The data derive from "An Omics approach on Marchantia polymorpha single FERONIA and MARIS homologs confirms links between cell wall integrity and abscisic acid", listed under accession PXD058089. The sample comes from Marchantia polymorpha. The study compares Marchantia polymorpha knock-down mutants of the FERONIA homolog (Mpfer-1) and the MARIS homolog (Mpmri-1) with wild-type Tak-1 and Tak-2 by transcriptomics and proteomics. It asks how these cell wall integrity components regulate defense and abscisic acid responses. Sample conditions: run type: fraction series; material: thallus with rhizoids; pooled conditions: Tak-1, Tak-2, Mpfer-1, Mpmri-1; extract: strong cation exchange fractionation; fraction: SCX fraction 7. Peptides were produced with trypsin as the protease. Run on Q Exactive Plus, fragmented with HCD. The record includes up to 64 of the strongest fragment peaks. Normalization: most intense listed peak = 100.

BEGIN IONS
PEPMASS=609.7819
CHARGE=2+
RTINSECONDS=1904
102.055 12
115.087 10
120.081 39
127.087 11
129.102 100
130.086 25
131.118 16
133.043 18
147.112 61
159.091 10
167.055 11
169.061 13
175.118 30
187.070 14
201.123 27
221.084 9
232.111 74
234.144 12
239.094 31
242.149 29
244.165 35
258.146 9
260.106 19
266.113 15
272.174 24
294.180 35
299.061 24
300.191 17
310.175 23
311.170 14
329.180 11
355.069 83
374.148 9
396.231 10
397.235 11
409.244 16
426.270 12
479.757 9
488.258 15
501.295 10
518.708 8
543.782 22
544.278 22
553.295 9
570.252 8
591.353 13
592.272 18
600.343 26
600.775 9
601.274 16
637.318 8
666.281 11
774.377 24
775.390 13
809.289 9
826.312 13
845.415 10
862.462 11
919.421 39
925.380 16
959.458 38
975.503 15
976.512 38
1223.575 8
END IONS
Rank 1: C(cam)VNAHEDVFK
Reliability: 0.99
Close rivals: n/a
Cleavages seen: 7 of 9; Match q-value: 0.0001; Neutral mass: 1217.549 Da; Residues the ladder does not order: C1-V2, E6-D7
Annotated peaks: 147.112 -> y1 +K; 294.180 -> y2 +F; 637.318 -> y5 +EDV; 774.377 -> y6 +H; 845.415 -> y7 +A; 959.458 -> y8 +N; 260.106 -> b2 +C(cam)V; 374.148 -> b3 +N; 826.312 -> b7; 925.380 -> b8 +V; 129.102 -> y1-H2O; 130.086 -> y1-NH3; 809.289 -> b7-NH3; 133.043 -> a1; 232.111 -> a2; 600.775 -> p-H2O 2+; 102.055 -> imm E; 120.081 -> imm F